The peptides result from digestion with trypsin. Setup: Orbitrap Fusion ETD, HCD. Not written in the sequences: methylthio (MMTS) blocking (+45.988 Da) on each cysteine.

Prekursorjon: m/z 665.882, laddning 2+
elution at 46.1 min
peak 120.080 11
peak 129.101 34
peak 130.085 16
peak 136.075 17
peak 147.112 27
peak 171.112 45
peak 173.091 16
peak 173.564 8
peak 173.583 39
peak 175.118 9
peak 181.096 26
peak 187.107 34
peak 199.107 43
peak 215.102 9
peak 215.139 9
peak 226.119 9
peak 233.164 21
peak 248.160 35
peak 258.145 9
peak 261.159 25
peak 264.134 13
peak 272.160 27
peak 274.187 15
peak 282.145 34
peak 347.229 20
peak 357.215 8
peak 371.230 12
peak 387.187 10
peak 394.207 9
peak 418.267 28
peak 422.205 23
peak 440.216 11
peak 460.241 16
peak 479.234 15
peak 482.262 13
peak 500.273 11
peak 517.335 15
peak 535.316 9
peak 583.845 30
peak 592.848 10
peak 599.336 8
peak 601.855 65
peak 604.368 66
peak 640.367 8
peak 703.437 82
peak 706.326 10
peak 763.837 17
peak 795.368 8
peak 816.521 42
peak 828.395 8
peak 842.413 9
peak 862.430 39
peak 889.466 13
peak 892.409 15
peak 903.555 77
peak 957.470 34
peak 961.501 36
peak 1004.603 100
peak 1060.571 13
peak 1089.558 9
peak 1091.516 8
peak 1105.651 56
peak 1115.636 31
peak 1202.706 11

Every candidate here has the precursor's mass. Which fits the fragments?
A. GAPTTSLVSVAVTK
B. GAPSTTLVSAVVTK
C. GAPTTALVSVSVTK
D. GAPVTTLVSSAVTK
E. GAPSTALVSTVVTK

Option A. A count of matched b and y ions gives 14 for A, 11 for B, 9 for C, 9 for D and 7 for E.

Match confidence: 99%
Fragment ions:
| m/z | ion |
|---|---|
| 147.11 | y1 |
| 248.16 | y2 |
| 347.23 | y3 |
| 418.27 | y4 |
| 517.34 | y5 |
| 604.37 | y6 |
| 703.44 | y7 |
| 816.52 | y8 |
| 903.56 | y9 |
| 1004.60 | y10 |
| 1105.65 | y11 |
| 1202.71 | y12 |
| 601.86 | y12 2+ |
| 226.12 | b3 |
| 129.10 | y1-H2O |
| 130.09 | y1-NH3 |
| 592.85 | y12-H2O 2+ |
| 171.11 | internal VA |
| 181.10 | internal PT-H2O |
| 187.11 | internal VS |
| 199.11 | internal PT |
| 258.15 | internal SVA |
| 272.16 | internal AVT |
| 357.22 | internal VSVA |
| 371.23 | internal VAVT |
| 387.19 | internal PTTS |
| 500.27 | internal PTTSL |